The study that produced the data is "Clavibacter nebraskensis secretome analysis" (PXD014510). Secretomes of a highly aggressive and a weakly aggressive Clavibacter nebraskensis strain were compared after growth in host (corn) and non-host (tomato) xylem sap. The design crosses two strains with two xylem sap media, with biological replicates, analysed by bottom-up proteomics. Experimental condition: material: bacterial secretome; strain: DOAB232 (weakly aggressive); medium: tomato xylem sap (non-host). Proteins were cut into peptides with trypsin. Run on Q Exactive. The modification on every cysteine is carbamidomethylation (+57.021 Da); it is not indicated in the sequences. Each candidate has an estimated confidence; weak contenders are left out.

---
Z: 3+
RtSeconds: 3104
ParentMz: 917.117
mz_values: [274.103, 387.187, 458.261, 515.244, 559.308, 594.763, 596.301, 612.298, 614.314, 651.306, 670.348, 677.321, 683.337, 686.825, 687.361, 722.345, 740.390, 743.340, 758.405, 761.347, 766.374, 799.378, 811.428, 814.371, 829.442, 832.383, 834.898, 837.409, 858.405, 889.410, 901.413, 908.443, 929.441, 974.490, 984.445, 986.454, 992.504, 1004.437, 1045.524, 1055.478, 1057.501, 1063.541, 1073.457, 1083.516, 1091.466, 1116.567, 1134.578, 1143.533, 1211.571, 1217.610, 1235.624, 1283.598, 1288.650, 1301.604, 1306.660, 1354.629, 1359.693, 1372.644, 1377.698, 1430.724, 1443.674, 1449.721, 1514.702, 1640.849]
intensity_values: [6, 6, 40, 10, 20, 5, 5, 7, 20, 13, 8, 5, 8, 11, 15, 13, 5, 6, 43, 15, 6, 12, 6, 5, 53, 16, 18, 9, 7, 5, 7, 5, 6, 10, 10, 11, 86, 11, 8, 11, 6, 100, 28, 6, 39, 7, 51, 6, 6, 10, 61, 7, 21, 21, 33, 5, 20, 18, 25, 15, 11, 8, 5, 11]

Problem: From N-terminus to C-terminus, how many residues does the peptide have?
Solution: A total of 28 residues.

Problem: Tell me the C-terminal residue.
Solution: Lysine (K).

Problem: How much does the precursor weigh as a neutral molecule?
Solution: 2748.329 Da, i.e. (m/z − 1.00728) × 3.

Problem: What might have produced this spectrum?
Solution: SADIQVM(ox)AGDSPLAAATAAYAAQTPVDK [99%]

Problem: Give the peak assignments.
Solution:
458.261: y4
559.308: y5
687.361: y6
758.405: y7
829.442: y8
992.504: y9
1063.541: y10
1134.578: y11
1235.624: y12
1306.660: y13
1377.698: y14
274.103: b3
387.187: b4
515.244: b5
614.314: b6
761.347: b7
832.383: b8
889.410: b9
1004.437: b10
1091.466: b11
1301.604: b13
1372.644: b14
1443.674: b15
1514.702: b16
740.390: y7-H2O
811.428: y8-H2O
974.490: y9-H2O
1045.524: y10-H2O
1116.567: y11-H2O
1217.610: y12-H2O
1288.650: y13-H2O
1359.693: y14-H2O
1430.724: y15-H2O
1640.849: y17-H2O
596.301: b6-H2O
743.340: b7-H2O
814.371: b8-H2O
1073.457: b11-H2O
1283.598: b13-H2O
1354.629: b14-H2O

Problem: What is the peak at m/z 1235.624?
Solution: The m/z 1235.624 peak is y12, meaning the last 12 residues (TAAYAAQTPVDK), charge 1+.

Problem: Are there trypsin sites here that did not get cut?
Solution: Missed sites: 0.

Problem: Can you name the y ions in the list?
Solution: y4, y5, y6, y7, y8, y9, y10, y11, y12, y13 and y14.

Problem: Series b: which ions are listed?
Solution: b3, b4, b5, b6, b7, b8, b9, b10, b11, b13, b14, b15 and b16.